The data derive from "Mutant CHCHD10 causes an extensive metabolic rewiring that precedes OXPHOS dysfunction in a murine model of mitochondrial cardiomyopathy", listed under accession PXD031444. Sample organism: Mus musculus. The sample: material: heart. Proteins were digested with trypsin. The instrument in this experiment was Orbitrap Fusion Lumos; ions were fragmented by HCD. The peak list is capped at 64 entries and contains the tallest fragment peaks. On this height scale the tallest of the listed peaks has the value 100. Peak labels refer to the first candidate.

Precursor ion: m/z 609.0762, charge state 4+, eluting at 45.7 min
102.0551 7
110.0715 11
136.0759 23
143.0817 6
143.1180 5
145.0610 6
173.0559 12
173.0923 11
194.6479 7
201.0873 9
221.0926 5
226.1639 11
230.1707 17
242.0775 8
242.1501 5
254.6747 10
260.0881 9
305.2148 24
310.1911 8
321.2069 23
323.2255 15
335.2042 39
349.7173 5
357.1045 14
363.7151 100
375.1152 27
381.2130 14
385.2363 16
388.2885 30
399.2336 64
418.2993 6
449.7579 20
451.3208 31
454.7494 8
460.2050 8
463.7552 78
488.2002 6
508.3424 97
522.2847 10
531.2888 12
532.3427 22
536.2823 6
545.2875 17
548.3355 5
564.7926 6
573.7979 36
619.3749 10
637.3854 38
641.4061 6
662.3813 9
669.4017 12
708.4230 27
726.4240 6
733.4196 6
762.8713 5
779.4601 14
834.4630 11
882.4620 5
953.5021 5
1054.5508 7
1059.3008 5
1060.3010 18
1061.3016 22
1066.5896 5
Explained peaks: 451.3208 [y1+] | 226.1639 [y1++] | 508.3424 [y2+] | 254.6747 [y2++] | 637.3854 [y3+] | 708.4230 [y4+] | 779.4601 [y5+] | 173.0559 [b2+] | 260.0881 [b3+] | 375.1152 [b4+] | 488.2002 [b5+] | 619.3749 [y3-H2O+] | 310.1911 [y3-H2O++] | 242.0775 [b3-H2O+] | 357.1045 [b4-H2O+] | 145.0610 [a2+] | 460.2050 [a5+] | 242.1501 [int GLA] | 662.3813 [int NDK[+304.2071]] | 733.4196 [int ANDK[+304.2071]] | 102.0551 [immonium E] | 136.0759 [immonium Y] | 305.2148 [whole tag]
Assignment: DGSDITANDK[+304.2071]YGLAAEGK[+304.2071], probability 99%
Chemical formula: C92[13C]14H171N23[15N]4O37
Share of listed intensity explained: 36%
Backbone bonds with an ion: 9 of 17
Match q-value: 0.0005
Taxon: Mus musculus
Order not shown by the fragments: D1-G2, T6-L13